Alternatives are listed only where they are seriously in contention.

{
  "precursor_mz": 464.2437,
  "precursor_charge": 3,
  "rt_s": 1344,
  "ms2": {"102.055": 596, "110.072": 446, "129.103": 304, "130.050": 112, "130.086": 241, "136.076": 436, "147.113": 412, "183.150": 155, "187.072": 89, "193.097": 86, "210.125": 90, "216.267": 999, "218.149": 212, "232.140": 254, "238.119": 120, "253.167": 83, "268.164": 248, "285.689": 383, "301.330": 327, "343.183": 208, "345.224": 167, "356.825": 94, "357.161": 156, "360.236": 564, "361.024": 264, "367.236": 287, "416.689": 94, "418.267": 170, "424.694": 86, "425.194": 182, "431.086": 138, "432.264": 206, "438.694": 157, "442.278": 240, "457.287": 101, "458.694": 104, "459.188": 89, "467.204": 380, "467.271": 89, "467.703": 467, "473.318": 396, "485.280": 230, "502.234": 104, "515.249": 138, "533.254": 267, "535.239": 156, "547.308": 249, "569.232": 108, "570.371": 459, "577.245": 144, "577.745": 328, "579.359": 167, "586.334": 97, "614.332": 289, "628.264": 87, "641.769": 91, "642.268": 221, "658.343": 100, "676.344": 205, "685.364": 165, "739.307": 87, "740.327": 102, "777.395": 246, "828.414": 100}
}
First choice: LRNTETEESLAK, near certain, 99%
Calculated monoisotopic mass: 1389.7100 Da
Precursor error: -0.5 ppm
Share of listed intensity explained: 25%
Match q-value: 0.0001
Protein match: Guanylate kinase (Guk1, Q64520)
Residues: 136-147
Precursor neutral mass: 1389.709 Da
Stretches of unproven order: L1-T4, S9-L10
Fragment matches: y1 +K (147.113), y2 +A (218.149), y4 +SL (418.267), y5 +E (547.308), y6 +E (676.344), y7 +T (777.395), b4 (485.280), b5 +E (614.332), y1-H2O (129.103), y1-NH3 (130.086), y6-H2O (658.343), b2-NH3 (253.167), b4-H2O (467.271), a4 (457.287), a5 (586.334), Imm-E (102.055)

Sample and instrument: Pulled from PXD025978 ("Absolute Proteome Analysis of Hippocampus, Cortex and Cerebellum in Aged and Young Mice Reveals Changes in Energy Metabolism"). Taxon: Mus musculus. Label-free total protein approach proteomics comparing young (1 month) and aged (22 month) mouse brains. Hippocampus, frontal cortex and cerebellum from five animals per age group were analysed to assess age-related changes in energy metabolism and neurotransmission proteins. Sample conditions: strain: C57BL/10J; extract: SDS lysate, MED FASP LysC and trypsin digest. The proteins were cleaved with trypsin. Tandem mass spectra were obtained on Q Exactive HF by means of HCD fragmentation.